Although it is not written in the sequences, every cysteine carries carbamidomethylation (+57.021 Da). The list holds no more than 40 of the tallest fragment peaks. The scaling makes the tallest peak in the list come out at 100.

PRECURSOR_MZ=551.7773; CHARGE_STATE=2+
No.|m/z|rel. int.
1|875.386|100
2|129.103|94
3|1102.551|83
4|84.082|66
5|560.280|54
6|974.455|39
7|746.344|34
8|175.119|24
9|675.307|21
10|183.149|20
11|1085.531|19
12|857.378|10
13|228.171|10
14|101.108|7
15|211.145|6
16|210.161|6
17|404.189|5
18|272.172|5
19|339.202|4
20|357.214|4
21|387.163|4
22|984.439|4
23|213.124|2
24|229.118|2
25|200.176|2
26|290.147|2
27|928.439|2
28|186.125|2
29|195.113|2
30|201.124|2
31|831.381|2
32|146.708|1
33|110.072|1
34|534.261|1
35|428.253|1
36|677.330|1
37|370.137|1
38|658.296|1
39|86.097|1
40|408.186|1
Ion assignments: 175.12 y1+ +R, 290.15 y2+ +D, 404.19 y3+ +N, 560.28 y5+ +GV, 675.31 y6+ +D, 746.34 y7+ +A, 875.39 y8+ +E, 974.46 y9+ +V, 228.17 b2+ +KV, 357.21 b3+ +E, 428.25 b4+ +A, 928.44 b9+, 387.16 y3-NH3+, 857.38 y8-H2O+, 210.16 b2-H2O+, 211.15 b2-NH3+, 339.20 b3-H2O+, 101.11 a1+, 200.18 a2+, 1102.55 precursor+, 201.12 int VE-CO, 229.12 int VE, 84.08 imm(K-NH3)
Best hit: KVEADGVNDR [99%]
Formula: C44H75N15O18
Monoisotopic mass: 1101.5415 Da
Mass error: -1.3 ppm
Intensity explained: 76%
Backbone bonds with an ion: 8 of 9
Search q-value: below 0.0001

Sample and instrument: The sample was prepared from Verticillium dahliae JR2. The sample was digested using trypsin. These spectra were measured on Q Exactive HF. The software merged each recognised isotope cluster into one peak at charge 1.